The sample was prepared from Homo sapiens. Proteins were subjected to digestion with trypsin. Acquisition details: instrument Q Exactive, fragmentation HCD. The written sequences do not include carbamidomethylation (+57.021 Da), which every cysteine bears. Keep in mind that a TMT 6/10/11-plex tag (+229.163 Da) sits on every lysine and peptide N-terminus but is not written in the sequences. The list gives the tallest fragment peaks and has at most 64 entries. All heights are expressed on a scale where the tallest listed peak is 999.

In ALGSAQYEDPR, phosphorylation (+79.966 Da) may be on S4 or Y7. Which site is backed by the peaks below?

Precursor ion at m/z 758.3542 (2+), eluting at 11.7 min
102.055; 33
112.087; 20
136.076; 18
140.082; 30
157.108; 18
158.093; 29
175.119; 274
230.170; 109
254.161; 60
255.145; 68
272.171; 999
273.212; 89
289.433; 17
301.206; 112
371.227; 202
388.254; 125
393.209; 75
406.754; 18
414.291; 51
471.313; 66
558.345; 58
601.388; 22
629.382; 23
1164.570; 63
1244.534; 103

Localization to Y7 is in line with b(4) at 558.345 and b(5) at 629.382; localization to S4 is not. The position is Y7, as in ALGSAQY[Phospho]EDPR.

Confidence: 99%
Peaks accounted for: 175.119 (y(1)), 272.171 (y(2)), 301.206 (b(1)), 414.291 (b(2)), 471.313 (b(3)), 558.345 (b(4)), 629.382 (b(5)), 1244.534 (b(9)), 157.108 (y(1)-18), 158.093 (y(1)-17), 254.161 (y(2)-18), 255.145 (y(2)-17), 273.212 (a(1)), 601.388 (a(5)), 102.055 (imm. E), 112.087 (imm. R-17), 136.076 (imm. Y), 230.170 (whole tag)